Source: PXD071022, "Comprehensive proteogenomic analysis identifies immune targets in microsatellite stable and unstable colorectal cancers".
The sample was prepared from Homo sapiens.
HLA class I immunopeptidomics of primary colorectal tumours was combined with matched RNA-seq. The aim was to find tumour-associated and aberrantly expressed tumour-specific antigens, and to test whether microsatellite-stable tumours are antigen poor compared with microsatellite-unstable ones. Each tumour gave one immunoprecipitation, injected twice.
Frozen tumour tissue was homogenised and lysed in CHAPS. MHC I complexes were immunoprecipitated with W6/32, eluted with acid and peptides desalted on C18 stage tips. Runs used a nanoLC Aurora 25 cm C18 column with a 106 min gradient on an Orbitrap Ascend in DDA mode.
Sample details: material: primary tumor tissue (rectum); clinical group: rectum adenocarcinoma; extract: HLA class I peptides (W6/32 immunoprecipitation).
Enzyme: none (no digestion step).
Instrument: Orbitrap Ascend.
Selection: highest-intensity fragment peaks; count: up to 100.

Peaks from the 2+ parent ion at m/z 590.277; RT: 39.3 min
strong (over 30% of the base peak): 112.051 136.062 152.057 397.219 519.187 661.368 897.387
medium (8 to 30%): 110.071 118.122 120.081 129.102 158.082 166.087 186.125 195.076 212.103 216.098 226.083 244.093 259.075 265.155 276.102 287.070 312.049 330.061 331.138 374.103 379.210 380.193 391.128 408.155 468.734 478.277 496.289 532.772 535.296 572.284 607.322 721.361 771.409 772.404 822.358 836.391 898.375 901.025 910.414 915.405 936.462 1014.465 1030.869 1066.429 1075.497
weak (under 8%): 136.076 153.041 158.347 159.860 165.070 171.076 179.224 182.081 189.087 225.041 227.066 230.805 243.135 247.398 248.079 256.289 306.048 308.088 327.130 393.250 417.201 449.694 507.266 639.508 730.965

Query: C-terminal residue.
Phenylalanine [F].

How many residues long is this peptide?
Residues: 10.

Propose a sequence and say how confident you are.
* NEM(+15.99)QPNGKVF - almost certain, 99%

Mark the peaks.
immonium F: 120.081
y1: 166.087
a2: 216.098
b2-H2O: 226.083
b2-NH3: 227.066
b2: 244.093
y2: 265.155
b3-CH4SO: 327.130
b3-NH3: 374.103
b3: 391.128
y3: 393.250
PNGK internal: 397.219
b8-NH3++: 449.694
y8++: 468.734
PNGKV internal: 496.289
b4: 519.187
y6: 661.368
y7-NH3: 772.404
b8-H2O: 897.387
b8-NH3: 898.375
b8: 915.405
y8: 936.462
b9: 1014.465

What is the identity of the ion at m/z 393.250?
That's y3 at m/z 393.250, in other words the last 3 residues (KVF), charge 1+.

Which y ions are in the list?
y1, y2, y3, y6 and y8.

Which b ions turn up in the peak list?
b2, b3, b4, b8 and b9.